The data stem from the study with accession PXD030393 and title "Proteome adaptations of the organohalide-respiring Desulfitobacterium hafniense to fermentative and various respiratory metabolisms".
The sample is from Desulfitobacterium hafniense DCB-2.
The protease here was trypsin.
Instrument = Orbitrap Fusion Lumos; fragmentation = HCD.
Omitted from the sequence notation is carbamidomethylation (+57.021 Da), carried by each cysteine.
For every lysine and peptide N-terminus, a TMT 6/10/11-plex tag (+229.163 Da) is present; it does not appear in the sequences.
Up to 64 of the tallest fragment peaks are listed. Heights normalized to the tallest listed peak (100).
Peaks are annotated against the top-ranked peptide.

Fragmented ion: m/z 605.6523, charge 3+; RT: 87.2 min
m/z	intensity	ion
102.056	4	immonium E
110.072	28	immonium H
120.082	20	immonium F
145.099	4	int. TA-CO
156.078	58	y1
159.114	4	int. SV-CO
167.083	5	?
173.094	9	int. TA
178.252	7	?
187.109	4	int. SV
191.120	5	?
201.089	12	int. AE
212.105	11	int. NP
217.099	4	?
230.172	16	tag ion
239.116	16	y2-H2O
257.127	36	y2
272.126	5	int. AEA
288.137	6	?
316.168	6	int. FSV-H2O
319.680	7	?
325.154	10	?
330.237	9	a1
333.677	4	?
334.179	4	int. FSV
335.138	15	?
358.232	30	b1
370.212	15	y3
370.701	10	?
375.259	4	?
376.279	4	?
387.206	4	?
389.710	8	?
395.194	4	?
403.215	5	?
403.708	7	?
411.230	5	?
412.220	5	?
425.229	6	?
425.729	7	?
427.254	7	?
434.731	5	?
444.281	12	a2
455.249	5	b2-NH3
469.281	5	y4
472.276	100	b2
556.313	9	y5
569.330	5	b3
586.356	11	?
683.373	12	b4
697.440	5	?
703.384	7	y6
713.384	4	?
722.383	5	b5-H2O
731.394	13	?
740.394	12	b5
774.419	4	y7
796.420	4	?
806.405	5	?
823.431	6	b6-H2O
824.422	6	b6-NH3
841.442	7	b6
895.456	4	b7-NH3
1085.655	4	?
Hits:
* QNPNGTAEAFSVLTH: 0.99
Mods: only the fixed ones
Elemental formula: C76[13C]4H124N21[15N]O26
Backbone bonds with an ion: 13 of 14
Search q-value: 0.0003
Organism: Desulfitobacterium hafniense
Precursor neutral mass: 1813.935 Da
Peptide ends: one end was not made by the enzyme